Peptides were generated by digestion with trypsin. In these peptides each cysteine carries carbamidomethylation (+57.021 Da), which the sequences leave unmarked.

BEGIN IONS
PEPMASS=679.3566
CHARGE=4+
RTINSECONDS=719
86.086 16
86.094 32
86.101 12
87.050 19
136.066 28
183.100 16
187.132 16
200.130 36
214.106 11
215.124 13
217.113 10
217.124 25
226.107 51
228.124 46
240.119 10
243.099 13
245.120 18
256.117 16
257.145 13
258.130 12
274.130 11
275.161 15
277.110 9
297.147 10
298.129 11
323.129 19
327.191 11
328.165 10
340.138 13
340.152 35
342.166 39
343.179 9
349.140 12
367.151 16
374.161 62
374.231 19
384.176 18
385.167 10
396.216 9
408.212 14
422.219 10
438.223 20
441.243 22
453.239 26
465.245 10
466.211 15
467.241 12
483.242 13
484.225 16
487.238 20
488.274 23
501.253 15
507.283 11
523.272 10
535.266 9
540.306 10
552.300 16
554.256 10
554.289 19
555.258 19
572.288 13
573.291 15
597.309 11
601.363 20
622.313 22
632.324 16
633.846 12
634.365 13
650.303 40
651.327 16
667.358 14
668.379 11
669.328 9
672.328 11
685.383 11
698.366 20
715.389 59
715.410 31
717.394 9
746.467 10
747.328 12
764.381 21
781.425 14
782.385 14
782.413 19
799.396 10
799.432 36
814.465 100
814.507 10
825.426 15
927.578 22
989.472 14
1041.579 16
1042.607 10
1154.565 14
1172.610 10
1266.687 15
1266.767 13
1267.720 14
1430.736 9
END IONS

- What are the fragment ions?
  - y2 +QK, 275.161
- y3 +V, 374.231
- y4 +N, 488.274
- y5 +L, 601.363
- y6 +N, 715.410
- y7 +V, 814.465
- y8 +L, 927.578
- y9 +N, 1041.579
- y11 +PQ, 1266.687
- y11^2+, 633.846
- y12^2+ +Y, 715.389
- b2 +QV, 228.124
- b5 +SSV, 501.253
- b6 +A, 572.288
- b7 +L, 685.383
- b8 +N, 799.432
- b11 +PFE, 1172.610
- y6-17, 698.366
- b3-18, 297.147
- b3-17, 298.129
- b4-18, 384.176
- b4-17, 385.167
- b5-18, 483.242
- b5-17, 484.225
- b6-18, 554.289
- b6-17, 555.258
- b7-18, 667.358
- b7-17, 668.379
- b8-18, 781.425
- b8-17, 782.413
- b11-18, 1154.565
- b13-18, 1430.736
- a2, 200.130
- internal VSS, 274.130
- internal PQN, 340.152
- internal NLN, 342.166
- internal PFE, 374.161
- internal ALNP, 396.216
- internal NLVN, 441.243
- internal PQNL, 453.239
- internal PQNLV, 552.300
- internal PFELY, 650.303
- immonium L/I, 86.094

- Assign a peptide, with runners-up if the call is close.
  QVSSVALNPFELYPQNLVNLNVQK
Match confidence: almost certain

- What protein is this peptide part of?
  Phosphoglucosamine mutase (EC518_04465, A0A438XPM6, Helicobacter pylori), residues 306 to 329; it is shared, with other genes numbering 1.

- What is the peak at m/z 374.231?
  The ion at m/z 374.231 is y3, corresponding to the last 3 residues (VQK), charge 1+.